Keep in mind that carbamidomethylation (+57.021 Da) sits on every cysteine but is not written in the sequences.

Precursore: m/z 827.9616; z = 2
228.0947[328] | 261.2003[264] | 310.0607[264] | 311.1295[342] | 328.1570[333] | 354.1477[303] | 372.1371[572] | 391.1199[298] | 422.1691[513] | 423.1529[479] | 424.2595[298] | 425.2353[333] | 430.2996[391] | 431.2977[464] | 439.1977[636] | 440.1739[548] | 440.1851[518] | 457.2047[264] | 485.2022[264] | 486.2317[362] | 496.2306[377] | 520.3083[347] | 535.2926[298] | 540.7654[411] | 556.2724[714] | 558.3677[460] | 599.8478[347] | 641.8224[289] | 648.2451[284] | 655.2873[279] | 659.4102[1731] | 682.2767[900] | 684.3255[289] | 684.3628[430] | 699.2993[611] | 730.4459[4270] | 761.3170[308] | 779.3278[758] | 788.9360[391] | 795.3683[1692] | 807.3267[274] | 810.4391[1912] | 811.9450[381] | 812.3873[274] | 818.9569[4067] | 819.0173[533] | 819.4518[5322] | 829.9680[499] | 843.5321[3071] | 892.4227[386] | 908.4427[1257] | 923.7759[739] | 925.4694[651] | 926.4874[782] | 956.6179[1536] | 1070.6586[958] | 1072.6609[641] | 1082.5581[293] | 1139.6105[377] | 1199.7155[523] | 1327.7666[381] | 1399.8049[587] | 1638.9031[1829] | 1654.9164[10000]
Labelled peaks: 311.1295 (b3-NH3); 328.1570 (b3); 430.2996 (y4); 439.1977 (b4-H2O); 440.1739 (b4-NH3); 457.2047 (b4); 558.3677 (y5); 659.4102 (y6); 682.2767 (b6-NH3); 699.2993 (b6); 730.4459 (y7); 795.3683 (b7-NH3); 812.3873 (b7); 818.9569 (parent-H2O²⁺); 819.4518 (parent-NH3²⁺); 843.5321 (y8); 908.4427 (b8-NH3); 925.4694 (b8); 956.6179 (y9); 1070.6586 (y10); 1327.7666 (y12); 1654.9164 (parent)
Plausible peptides:
1. QQAEQNLIATQGLIK 0.99
Chemical formula: C71H123N21O24 | Theoretical neutral mass: 1653.9050 Da | Mass error: +2.2 ppm | Cleavages seen: 9 of 14 | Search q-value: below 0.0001 | Protein: Outer membrane protein, cobalt-zinc-cadmium efflux system (SAMN05444388_11472, A0A1M5UNJ6) | Position in protein: 315-329 | Order not shown by the fragments: Q1-A3, G12-K15

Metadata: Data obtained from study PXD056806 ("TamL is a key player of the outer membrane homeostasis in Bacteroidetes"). The biological source of the sample is Flavobacterium johnsoniae. Sample details: medium: CYE medium. The digest was prepared with trypsin. The spectra were recorded on timsTOF Pro.